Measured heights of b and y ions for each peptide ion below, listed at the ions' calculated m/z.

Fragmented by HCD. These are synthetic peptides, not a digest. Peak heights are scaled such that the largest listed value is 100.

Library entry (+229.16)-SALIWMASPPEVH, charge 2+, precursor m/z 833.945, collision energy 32
  Mz = 156.077, I = 100, id = y1
  Mz = 255.145, I = 13, id = y2
  Mz = 317.202, I = 3, id = b1
  Mz = 384.188, I = 2, id = y3
  Mz = 388.239, I = 4, id = b2
  Mz = 481.241, I = 7, id = y4
  Mz = 501.323, I = 16, id = b3
  Mz = 578.293, I = 38, id = y5
  Mz = 614.407, I = 29, id = b4
  Mz = 665.325, I = 7, id = y6
  Mz = 800.487, I = 22, id = b5
  Mz = 867.403, I = 2, id = y8
  Mz = 931.527, I = 12, id = b6
  Mz = 1002.564, I = 20, id = b7
  Mz = 1089.596, I = 31, id = b8
  Mz = 1412.745, I = 2, id = b11
  Mz = 1511.813, I = 5, id = b12

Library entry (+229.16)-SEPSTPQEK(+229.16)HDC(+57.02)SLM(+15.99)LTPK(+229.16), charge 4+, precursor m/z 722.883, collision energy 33
  Mz = 237.168, I = 14, id = y2 2+
  Mz = 287.692, I = 3, id = y3 2+
  Mz = 317.202, I = 2, id = b1
  Mz = 376.276, I = 14, id = y1
  Mz = 446.245, I = 6, id = b2
  Mz = 473.328, I = 100, id = y2
  Mz = 565.630, I = 6, id = b11 3+
  Mz = 574.376, I = 22, id = y3
  Mz = 618.973, I = 9, id = b12 3+
  Mz = 630.330, I = 3, id = b4
  Mz = 647.984, I = 20, id = b13 3+
  Mz = 685.679, I = 20, id = b14 3+
  Mz = 687.460, I = 14, id = y4
  Mz = 720.052, I = 3, id = y14 3+
  Mz = 721.898, I = 11, id = b9 2+
  Mz = 731.377, I = 11, id = b5
  Mz = 734.691, I = 48, id = b15 3+
  Mz = 772.385, I = 12, id = b16 3+
  Mz = 790.428, I = 6, id = b10 2+
  Mz = 806.068, I = 6, id = b17 3+
  Mz = 834.496, I = 5, id = y5
  Mz = 847.941, I = 5, id = b11 2+
  Mz = 927.956, I = 2, id = b12 2+
  Mz = 971.472, I = 3, id = b13 2+
  Mz = 1028.015, I = 3, id = b14 2+
  Mz = 1085.531, I = 2, id = b8

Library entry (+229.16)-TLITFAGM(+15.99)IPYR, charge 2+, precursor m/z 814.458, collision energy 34
  Mz = 175.119, I = 59, id = y1
  Mz = 331.218, I = 77, id = b1
  Mz = 338.182, I = 3, id = y2
  Mz = 435.235, I = 37, id = y3
  Mz = 444.302, I = 100, id = b2
  Mz = 548.319, I = 10, id = y4
  Mz = 557.386, I = 68, id = b3
  Mz = 658.434, I = 37, id = b4
  Mz = 752.376, I = 4, id = y6
  Mz = 823.413, I = 9, id = y7
  Mz = 876.539, I = 24, id = b6
  Mz = 933.561, I = 29, id = b7
  Mz = 970.482, I = 6, id = y8
  Mz = 1071.529, I = 23, id = y9
  Mz = 1080.596, I = 12, id = b8
  Mz = 1184.613, I = 11, id = y10
  Mz = 1193.680, I = 9, id = b9
  Mz = 1297.697, I = 10, id = y11

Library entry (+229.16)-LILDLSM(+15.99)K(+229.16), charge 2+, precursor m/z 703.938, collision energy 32
  Mz = 343.254, I = 76, id = b1
  Mz = 376.276, I = 24, id = y1
  Mz = 456.338, I = 65, id = b2
  Mz = 523.311, I = 6, id = y2
  Mz = 569.422, I = 35, id = b3
  Mz = 610.343, I = 18, id = y3
  Mz = 684.449, I = 100, id = b4
  Mz = 723.427, I = 35, id = y4
  Mz = 797.533, I = 24, id = b5
  Mz = 838.454, I = 18, id = y5
  Mz = 884.565, I = 18, id = b6
  Mz = 951.538, I = 24, id = y6
  Mz = 1064.622, I = 24, id = y7